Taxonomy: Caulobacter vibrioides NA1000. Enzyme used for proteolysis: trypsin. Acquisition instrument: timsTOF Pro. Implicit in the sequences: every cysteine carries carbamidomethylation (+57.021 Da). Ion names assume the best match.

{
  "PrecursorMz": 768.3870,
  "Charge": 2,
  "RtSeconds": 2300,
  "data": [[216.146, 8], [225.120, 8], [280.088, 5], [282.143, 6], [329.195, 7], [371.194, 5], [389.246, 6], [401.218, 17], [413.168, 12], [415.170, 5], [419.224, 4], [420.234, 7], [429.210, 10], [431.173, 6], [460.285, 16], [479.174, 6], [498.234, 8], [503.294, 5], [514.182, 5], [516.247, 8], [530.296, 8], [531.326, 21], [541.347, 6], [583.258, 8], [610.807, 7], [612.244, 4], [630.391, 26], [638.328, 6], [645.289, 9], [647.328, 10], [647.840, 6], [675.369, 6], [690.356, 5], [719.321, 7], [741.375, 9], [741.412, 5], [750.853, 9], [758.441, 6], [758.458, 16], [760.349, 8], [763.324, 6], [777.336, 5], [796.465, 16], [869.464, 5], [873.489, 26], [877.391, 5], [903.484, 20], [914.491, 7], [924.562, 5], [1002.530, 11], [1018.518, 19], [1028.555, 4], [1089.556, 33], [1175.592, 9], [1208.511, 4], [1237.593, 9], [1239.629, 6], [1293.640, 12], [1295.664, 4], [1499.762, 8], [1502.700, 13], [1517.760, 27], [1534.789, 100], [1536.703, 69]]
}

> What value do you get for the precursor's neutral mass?
From (m/z − 1.00728) × 2 we get 1534.759 Da.

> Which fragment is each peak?
225.12: b2-H2O
282.14: b3-H2O
389.25: y3
429.21: b4-H2O
460.29: y4
516.25: b5-H2O
531.33: y5
630.39: y6
638.33: y12-H2O++
645.29: b6-H2O
647.33: y12++
741.41: y7-NH3
758.46: y7
873.49: y8
1002.53: y9
1089.56: y10
1293.64: y12

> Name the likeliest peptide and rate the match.
ELGFSEDQVAALTR [confident]

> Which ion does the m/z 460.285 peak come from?
mz=460.285; ion=y4; description=the last 4 residues (ALTR), charge 1+

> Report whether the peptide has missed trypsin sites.
Count: 0.